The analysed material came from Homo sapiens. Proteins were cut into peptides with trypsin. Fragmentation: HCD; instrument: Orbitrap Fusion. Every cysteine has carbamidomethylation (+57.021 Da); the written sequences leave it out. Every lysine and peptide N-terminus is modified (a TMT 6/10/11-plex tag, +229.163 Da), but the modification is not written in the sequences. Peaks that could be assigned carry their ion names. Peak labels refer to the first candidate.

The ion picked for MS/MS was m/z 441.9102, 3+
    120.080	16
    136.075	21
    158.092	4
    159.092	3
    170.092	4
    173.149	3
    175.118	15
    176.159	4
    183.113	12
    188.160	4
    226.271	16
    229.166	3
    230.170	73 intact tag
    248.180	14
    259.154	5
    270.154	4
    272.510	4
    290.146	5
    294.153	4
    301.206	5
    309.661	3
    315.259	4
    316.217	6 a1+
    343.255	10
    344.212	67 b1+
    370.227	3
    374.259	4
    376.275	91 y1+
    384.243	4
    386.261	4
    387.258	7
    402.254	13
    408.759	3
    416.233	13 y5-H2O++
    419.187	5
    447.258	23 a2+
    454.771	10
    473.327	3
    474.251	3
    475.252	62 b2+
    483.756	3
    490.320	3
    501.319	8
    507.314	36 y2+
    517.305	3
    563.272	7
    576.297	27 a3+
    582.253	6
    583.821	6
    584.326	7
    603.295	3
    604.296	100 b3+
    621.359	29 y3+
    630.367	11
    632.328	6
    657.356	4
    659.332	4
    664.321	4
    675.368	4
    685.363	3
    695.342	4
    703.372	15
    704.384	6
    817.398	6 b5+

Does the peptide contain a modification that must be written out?
No, nothing to report.

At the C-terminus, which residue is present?
Lysine, written K.

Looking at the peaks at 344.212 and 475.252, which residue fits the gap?
The residue matching the gap of 131.040 is methionine (M), residue mass 131.040.

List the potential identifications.
NMEVNMK
Conf.: 99%
Runners-up: nothing close

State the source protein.
ATP-dependent RNA helicase DHX29 (DHX29, Q7Z478), residues 224 to 230.

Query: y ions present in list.
y1, y2 and y3.